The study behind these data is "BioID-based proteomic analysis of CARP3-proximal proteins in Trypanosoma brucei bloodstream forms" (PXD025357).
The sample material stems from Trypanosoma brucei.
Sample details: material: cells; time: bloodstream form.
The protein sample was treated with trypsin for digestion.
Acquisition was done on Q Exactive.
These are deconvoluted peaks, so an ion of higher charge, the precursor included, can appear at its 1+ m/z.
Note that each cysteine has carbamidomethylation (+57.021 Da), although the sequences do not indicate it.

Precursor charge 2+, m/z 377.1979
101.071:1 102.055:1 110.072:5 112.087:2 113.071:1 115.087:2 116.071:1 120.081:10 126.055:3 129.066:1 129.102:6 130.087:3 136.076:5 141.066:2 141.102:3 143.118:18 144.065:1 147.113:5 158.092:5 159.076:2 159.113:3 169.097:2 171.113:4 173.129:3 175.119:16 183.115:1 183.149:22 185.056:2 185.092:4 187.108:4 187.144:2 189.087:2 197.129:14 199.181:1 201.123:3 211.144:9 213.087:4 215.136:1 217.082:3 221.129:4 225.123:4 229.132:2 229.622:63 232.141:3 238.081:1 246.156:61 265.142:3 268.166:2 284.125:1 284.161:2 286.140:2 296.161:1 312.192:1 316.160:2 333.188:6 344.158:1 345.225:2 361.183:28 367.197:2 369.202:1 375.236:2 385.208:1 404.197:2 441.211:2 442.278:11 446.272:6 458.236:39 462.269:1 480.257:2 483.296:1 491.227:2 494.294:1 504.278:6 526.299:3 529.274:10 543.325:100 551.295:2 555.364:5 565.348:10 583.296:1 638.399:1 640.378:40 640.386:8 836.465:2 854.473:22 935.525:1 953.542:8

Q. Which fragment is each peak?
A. Q immonium 101.071 | R-NH3 immonium 112.087 | y1-NH3 158.092 | y1 175.119 | a2 197.129 | b2 225.123 | y2-NH3 229.132 | y4^2 229.622 | y2 246.156 | y5^2 265.142 | a3 268.166 | internal APD 284.125 | b3 296.161 | y3-NH3 344.158 | y3 361.183 | y4-NH3 441.211 | y4 458.236 | y5 529.274

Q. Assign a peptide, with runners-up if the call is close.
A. [Gln->pyro-Glu]-QLAPDAR [firm]

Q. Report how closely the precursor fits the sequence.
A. The mass error is -0.6 ppm, as the calculated m/z is 377.1981.

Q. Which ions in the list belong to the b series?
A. b2 and b3.

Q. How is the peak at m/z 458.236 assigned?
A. m/z: 458.236 | Ion: y4 | Description: the last 4 residues (PDAR), charge 1+

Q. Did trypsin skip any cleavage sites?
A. Missed sites: 0.